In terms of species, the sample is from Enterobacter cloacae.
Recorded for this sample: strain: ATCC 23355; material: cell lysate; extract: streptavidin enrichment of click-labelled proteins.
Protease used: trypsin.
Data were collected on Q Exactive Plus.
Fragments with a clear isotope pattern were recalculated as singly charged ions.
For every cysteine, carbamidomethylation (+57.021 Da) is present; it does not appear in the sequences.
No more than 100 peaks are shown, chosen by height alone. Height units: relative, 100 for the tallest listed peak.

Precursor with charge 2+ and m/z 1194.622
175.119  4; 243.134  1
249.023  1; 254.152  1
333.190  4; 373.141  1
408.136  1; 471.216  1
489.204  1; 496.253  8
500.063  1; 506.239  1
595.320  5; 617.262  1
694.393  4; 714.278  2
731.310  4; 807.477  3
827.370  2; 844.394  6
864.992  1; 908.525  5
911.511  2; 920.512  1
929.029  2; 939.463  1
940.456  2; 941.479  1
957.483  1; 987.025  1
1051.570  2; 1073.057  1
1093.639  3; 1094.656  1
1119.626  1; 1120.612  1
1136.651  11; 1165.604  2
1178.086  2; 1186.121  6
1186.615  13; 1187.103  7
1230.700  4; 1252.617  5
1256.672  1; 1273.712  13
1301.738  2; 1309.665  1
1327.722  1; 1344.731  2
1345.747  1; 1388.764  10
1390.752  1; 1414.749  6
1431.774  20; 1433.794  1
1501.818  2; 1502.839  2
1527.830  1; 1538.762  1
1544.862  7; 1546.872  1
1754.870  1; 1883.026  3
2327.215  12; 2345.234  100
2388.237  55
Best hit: MLEDQNLISAHGK[Carbamyl]TIVVYGTR
Est. probability: 0.90
Modified residues: carbamylation on K13
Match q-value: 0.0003
From protein: Catabolite activator protein (crp, A0A094XFJ0)
Observed mass: 2387.229 Da
Residues whose order the peaks leave open: M1-D4, G12-K13, G19-T20
Assignments: 175.119 y1; 333.190 y3; 489.204 b4; 496.253 y4; 595.320 y5; 617.262 b5; 694.393 y6; 714.278 b6-NH3; 731.310 b6; 807.477 y7; 827.370 b7-NH3; 844.394 b7; 908.525 y8; 939.463 b8-H2O; 940.456 b8-NH3; 957.483 b8; 1119.626 y10-NH3; 1136.651 y10; 1186.121 precursor-NH3++; 1186.615 precursor-NH3++ M+1; 1252.617 b11; 1256.672 y11-NH3; 1273.712 y11; 1327.722 y12-NH3; 1344.731 y12; 1414.749 y13-NH3; 1431.774 y13; 1527.830 y14-NH3; 1544.862 y14; 1883.026 y17-NH3; 2388.237 precursor